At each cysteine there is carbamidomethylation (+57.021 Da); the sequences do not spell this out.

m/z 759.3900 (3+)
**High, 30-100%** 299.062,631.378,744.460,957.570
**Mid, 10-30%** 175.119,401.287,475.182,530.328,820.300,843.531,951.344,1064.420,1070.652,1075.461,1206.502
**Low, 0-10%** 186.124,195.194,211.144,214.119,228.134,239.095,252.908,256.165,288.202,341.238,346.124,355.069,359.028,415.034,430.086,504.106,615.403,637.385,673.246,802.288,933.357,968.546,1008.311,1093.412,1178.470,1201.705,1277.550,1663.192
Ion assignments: 175.119 = y1 +R, 288.202 = y2 +L, 401.287 = y3 +L, 530.328 = y4 +E, 631.378 = y5 +T, 744.460 = y6 +L, 843.531 = y7 +V, 957.570 = y8 +N, 1070.652 = y9 +I, 1201.705 = y10 +M, 256.165 = b3 +AAL, 1075.461 = b10, 1206.502 = b11 +M, 186.124 = internal NV-CO, 211.144 = internal LP, 214.119 = internal NV, 228.134 = internal IN, 346.124 = internal SEE, 475.182 = internal PDFD
Call: AALPDFDSEEMINVLTELLR
How sure: 0.99
Chemical formula: C100H162N24O34S | Theoretical neutral mass: 2275.1406 Da | Intensity explained: 72% | Protein's organism: Caenorhabditis elegans | Neutral mass: 2275.148 Da

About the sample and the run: The origin of the sample is Caenorhabditis elegans. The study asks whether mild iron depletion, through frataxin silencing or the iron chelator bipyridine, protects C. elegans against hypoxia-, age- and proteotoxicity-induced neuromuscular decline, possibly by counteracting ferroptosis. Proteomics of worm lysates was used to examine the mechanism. About 4000 worms per sample lysed with a TissueLyser II, in-solution tryptic digestion, micro-SPE clean-up, LC-MS/MS on a Q Exactive. The sample: material: whole worms; extract: tryptic digest of worm lysate. Protease: trypsin. Spectra from Q Exactive.